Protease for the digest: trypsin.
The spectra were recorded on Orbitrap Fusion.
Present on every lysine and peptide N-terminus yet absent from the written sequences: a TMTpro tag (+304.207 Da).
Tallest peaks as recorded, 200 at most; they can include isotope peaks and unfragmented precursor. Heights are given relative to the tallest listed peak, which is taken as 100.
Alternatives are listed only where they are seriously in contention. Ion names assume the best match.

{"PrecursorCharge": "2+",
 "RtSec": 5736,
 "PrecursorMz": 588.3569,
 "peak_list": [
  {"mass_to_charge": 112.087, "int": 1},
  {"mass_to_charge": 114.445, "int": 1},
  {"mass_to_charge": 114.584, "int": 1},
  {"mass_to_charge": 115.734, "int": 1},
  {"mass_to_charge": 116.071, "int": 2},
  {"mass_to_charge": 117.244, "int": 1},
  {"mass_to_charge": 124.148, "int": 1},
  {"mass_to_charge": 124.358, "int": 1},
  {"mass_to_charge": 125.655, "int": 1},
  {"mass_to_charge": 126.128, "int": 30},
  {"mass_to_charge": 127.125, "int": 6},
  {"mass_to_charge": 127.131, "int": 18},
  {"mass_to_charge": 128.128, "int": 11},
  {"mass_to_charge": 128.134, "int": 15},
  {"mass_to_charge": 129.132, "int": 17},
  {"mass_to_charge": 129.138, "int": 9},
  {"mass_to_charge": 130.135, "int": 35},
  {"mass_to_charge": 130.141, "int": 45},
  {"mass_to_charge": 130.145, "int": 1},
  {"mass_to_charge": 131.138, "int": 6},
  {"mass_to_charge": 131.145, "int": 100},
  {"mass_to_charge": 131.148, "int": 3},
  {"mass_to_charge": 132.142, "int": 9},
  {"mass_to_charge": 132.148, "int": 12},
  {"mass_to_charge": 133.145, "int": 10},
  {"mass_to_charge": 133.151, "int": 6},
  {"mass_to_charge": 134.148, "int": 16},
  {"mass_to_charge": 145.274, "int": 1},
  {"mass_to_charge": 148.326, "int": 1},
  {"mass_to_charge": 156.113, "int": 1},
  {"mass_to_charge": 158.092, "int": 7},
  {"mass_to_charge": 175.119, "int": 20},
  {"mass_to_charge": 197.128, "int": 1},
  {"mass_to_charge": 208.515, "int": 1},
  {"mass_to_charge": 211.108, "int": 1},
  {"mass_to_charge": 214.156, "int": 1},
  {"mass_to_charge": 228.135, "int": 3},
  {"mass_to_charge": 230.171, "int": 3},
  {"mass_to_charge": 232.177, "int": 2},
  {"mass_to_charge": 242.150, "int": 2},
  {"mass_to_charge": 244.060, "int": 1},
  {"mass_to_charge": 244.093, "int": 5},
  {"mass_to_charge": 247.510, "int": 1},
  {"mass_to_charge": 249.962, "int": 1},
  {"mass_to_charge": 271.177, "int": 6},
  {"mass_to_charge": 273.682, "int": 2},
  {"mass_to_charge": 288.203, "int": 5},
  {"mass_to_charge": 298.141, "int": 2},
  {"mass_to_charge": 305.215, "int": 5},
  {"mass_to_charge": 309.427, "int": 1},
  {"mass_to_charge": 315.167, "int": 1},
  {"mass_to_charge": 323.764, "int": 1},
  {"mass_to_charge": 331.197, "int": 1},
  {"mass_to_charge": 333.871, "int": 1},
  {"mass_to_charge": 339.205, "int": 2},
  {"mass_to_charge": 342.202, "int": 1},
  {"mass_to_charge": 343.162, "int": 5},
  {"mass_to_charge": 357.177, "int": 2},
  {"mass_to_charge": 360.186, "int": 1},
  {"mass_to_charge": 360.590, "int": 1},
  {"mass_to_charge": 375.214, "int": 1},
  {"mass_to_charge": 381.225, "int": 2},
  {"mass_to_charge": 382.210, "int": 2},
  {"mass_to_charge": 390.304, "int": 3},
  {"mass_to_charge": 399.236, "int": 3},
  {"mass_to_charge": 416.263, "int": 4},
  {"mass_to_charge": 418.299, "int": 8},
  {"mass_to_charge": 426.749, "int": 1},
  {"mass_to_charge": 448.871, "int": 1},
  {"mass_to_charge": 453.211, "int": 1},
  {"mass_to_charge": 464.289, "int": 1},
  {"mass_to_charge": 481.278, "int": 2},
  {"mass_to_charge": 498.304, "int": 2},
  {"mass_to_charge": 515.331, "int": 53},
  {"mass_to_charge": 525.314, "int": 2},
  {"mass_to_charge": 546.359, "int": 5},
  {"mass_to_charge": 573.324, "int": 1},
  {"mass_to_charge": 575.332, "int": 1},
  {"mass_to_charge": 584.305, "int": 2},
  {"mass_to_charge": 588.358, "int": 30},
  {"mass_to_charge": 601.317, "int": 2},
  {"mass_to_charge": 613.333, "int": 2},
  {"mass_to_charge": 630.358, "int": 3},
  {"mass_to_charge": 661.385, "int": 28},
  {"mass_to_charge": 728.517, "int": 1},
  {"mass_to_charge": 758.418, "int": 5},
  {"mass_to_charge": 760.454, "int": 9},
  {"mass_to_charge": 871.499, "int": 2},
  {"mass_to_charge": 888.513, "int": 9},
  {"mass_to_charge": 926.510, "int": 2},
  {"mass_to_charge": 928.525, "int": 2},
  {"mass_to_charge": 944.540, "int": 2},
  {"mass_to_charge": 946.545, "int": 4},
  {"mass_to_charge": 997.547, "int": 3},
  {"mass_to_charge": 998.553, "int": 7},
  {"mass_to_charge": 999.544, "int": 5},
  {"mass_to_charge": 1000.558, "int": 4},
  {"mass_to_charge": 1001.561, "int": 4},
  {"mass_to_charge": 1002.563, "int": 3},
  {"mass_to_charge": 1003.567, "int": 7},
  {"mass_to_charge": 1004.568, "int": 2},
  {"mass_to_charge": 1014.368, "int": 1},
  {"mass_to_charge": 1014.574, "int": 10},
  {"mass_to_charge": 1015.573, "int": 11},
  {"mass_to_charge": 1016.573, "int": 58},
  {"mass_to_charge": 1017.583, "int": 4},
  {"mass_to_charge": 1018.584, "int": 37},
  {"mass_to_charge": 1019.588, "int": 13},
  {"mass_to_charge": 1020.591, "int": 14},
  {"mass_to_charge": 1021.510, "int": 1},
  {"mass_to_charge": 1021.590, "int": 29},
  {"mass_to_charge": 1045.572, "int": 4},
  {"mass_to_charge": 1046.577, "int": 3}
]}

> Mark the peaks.
ion	m/z
y1+ +R	175.119
y2+ +I	288.203
y3+ +Q	416.263
y4+ +V	515.331
y5+ +D	630.358
y6+ +Q	758.418
b1+ +L	418.299
b2+ +Q	546.359
b3+ +D	661.385
b4+ +V	760.454
b5+ +Q	888.513
y1-NH3+	158.092
y2-NH3+	271.177
y3-NH3+	399.236
y4-NH3+	498.304
y5-NH3+	613.333
a1+	390.304
parent++	588.358
int QDV	343.162
immonium R-NH3	112.087
cleaved tag	305.215
reporter ion	126.128
reporter ion	127.125
reporter ion	127.131
reporter ion	128.128
reporter ion	128.134
reporter ion	129.132
reporter ion	129.138
reporter ion	130.135
reporter ion	130.141
reporter ion	130.145
reporter ion	131.138
reporter ion	131.145
reporter ion	131.148
reporter ion	132.142
reporter ion	132.148
reporter ion	133.145
reporter ion	133.151
reporter ion	134.148

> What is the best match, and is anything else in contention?
LQDVQIR
ID confidence: 0.99

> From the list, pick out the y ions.
y1, y2, y3, y4, y5 and y6.

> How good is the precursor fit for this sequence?
Calc. m/z 588.3570, error -0.2 ppm.